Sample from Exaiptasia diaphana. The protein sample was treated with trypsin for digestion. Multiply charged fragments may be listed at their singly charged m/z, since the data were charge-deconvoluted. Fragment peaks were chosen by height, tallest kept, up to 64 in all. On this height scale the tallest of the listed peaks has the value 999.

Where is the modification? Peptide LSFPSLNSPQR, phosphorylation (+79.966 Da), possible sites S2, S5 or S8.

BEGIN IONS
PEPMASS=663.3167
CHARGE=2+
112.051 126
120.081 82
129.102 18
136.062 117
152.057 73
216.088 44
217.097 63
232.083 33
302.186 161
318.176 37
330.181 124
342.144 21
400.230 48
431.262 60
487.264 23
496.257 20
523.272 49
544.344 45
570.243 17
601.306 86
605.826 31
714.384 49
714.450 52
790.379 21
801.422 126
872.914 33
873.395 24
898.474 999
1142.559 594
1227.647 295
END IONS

The modification is assigned to S2: LS[Phospho]FPSLNSPQR. Agreement with y9^2 at 523.272, y7 at 801.422 and y8 at 898.474 is found for S2 but not for S5. The fragment evidence, y5 at 601.306, y7 at 801.422 and y8 at 898.474, agrees with S2 but not with S8.

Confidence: 99%
Identified fragments: y3 = 400.230 | y4 = 487.264 | y5 = 601.306 | y6 = 714.384 | y7 = 801.422 | y8 = 898.474 | y9^2 = 523.272 | b3-98 = 330.181 | immonium F = 120.081